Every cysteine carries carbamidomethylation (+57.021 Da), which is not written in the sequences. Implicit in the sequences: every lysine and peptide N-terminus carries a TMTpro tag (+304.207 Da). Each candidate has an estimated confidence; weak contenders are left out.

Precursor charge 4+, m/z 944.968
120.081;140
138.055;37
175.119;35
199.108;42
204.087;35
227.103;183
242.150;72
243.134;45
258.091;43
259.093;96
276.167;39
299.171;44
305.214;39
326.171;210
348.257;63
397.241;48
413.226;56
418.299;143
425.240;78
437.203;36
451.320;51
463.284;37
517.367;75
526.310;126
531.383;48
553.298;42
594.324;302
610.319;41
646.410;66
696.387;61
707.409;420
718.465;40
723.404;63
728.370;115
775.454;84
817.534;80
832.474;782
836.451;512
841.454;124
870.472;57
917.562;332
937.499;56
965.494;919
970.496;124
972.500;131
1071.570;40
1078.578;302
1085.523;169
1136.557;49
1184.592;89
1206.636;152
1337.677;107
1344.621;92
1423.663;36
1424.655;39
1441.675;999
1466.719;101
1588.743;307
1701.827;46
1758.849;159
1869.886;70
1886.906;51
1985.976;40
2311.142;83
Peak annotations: y1 +R at 175.119 | y2 +T at 276.167 | y3 +H at 413.226 | y4 +I at 526.310 | y6 +SD at 728.370 | y7 +L at 841.454 | y8 +E at 970.496 | y9 +D at 1085.523 | y10 +V at 1184.592 | y11 +C at 1344.621 | y12 +P at 1441.675 | y13 +F at 1588.743 | y14 +L at 1701.827 | y15 +G at 1758.849 | y16 +Q at 1886.906 | y17 +V at 1985.976 | y20 +PEV at 2311.142 | b2 +TG at 463.284 | b3 +M at 594.324 | b4 +L at 707.409 | b5 +E at 836.451 | b6 +E at 965.494 | b7 +L at 1078.578 | b8 +Q at 1206.636 | b9 +M at 1337.677 | b10 +E at 1466.719 | y12-H2O at 1423.663 | y12-NH3 at 1424.655 | y16-NH3 at 1869.886 | a6 at 937.499 | int(EP-CO) at 199.108 | int(EP) at 227.103 | int(LQ) at 242.150 | int(LE) at 243.134 | int(PC) at 258.091 | int(EE) at 259.093 | int(QGL) at 299.171 | int(PEV) at 326.171 | int(PEVV) at 425.240 | int(PEVVQ) at 553.298 | int(PEVVQG) at 610.319 | imm F at 120.081 | intact tag at 305.214
Sequence: TGMLEELQMEPEVVQGLFPCVDELSDIHTR (near certain, 99%)
Modified residues: only the fixed ones | Formula: C157[13C]7H263N39[15N]2O54S3 | Calculated mass: 3775.8432 Da | Intensity explained: 74% | Cleavages seen: 25 of 29 | Observed mass: 3775.843 Da | Order taken from the database: T1-G2, P11-V13, S25-D26

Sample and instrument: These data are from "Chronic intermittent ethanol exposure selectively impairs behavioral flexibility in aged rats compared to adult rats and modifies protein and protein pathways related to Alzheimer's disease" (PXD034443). The sample comes from Rattus norvegicus. Recorded for this sample: material: hippocampus; time: aged (70 weeks old at start); tmt mix: ethanol gavage and water gavage rats; fraction: 20. The proteins underwent trypsin digestion. The peptides were measured on Q Exactive HF.